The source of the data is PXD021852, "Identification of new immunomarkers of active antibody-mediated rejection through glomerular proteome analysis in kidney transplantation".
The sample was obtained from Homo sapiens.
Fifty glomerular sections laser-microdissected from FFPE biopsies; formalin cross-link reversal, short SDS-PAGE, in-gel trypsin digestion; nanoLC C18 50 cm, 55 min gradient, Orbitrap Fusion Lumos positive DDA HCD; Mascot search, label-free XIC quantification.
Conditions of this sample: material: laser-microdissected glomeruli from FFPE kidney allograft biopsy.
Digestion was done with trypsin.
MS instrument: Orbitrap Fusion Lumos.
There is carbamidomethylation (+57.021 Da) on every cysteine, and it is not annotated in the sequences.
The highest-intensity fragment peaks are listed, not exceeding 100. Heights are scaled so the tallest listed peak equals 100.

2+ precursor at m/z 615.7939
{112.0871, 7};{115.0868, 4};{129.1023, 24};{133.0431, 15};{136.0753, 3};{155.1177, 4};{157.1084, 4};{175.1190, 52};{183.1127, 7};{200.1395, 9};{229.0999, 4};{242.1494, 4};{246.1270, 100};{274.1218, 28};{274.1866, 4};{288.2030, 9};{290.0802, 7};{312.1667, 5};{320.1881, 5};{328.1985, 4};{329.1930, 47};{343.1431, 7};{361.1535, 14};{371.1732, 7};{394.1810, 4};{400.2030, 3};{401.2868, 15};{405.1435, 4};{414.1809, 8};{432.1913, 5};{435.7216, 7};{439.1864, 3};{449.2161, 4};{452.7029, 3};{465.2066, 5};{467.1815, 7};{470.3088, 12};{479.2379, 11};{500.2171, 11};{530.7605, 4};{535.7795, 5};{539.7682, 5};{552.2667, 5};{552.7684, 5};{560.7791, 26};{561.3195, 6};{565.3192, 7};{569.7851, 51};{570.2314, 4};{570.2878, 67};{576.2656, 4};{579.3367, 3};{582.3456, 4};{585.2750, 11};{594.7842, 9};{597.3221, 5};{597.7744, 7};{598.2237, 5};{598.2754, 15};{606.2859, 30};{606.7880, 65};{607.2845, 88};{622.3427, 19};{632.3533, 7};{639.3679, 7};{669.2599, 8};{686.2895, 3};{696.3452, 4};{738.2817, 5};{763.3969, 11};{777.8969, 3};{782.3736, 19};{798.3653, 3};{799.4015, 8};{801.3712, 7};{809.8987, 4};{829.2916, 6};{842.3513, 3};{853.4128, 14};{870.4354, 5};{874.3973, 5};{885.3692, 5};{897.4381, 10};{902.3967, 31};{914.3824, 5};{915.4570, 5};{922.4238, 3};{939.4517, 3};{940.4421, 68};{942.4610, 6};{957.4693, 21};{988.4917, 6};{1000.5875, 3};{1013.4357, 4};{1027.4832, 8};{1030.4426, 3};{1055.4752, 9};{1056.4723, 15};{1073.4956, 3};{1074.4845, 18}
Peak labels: 175.12 y1 +R, 329.19 y3 +PG, 582.35 y5 +PR, 639.37 y6 +G, 320.19 y6^2+, 799.40 y7 +C, 400.20 y7^2+, 870.44 y8 +A, 435.72 y8^2+, 957.47 y9 +S, 479.24 y9^2+, 535.78 y10^2+ +I, 274.12 b2 +CI, 361.15 b3 +S, 432.19 b4 +A, 902.40 b8, 1056.47 b10 +PG, 157.11 y1-18, 312.17 y3-17, 565.32 y5-17, 622.34 y6-17, 782.37 y7-17, 853.41 y8-17, 939.45 y9-18, 940.44 y9-17, 343.14 b3-18, 414.18 b4-18, 885.37 b8-17, 133.04 a1, 246.13 a2, 874.40 a8, 606.79 precursor-18^2+, 607.28 precursor-17^2+, 112.09 imm R-17
Rank 1: CISACGPRPGR (prob. 99%)
Mods: only the fixed ones | Molecular formula: C48H83N19O15S2 | Calculated mass: 1229.5757 Da | Precursor mass error: -2.0 ppm | Share of listed intensity explained: 56% | Bond coverage: 8 of 10 | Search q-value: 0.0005 | Measured neutral mass: 1229.573 Da | Order not shown by the fragments: P7-R8, P9-G10